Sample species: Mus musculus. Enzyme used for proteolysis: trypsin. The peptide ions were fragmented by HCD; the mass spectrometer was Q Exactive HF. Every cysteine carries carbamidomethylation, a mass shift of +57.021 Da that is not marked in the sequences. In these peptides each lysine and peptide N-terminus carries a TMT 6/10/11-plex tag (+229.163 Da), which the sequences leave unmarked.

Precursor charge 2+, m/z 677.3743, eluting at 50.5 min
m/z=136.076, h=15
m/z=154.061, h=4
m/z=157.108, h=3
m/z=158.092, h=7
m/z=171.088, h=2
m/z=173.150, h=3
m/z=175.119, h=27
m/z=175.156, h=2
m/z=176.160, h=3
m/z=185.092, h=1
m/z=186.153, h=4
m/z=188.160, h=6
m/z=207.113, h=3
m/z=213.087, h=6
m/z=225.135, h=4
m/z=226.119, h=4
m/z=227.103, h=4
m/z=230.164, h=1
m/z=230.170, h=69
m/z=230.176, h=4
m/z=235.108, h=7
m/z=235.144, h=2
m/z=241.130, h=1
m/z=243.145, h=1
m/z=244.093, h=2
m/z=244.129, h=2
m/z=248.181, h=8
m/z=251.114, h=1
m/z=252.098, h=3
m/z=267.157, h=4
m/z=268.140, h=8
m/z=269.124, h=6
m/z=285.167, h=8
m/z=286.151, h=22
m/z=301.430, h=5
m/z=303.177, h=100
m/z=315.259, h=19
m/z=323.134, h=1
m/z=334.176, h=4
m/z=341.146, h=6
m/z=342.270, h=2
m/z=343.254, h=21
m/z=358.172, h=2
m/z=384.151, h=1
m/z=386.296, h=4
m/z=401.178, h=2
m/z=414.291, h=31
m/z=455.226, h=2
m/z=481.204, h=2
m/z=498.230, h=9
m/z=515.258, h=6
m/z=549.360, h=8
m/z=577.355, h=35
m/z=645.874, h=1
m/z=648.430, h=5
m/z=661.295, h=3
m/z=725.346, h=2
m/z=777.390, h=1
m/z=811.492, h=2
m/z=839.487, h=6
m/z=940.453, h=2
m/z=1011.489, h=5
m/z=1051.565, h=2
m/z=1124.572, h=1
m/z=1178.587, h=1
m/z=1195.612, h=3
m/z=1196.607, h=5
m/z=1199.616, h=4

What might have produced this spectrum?
IAYVYPDQR, probability 0.99

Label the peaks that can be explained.
136.076 Y immonium, 157.108 y1-H2O+, 158.092 y1-NH3+, 175.119 y1+, 185.092 int. PD-CO, 207.113 int. AY-CO, 213.087 int. PD, 230.170 cleaved tag, 235.108 int. AY, 244.093 int. DQ, 285.167 y2-H2O+, 286.151 y2-NH3+, 303.177 y2+, 315.259 a1+, 334.176 int. AYV, 341.146 int. PDQ, 343.254 b1+, 386.296 a2+, 401.178 y3-NH3+, 414.291 b2+, 498.230 y4-NH3+, 515.258 y4+, 549.360 a3+, 577.355 b3+, 661.295 y5-NH3+, 777.390 y6+, 811.492 a5+, 839.487 b5+, 940.453 y7+, 1011.489 y8+, 1051.565 b7+

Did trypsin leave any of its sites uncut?
It has none.

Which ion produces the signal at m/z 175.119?
mz=175.119; ion=y1+; description=the last residue (R), charge 1+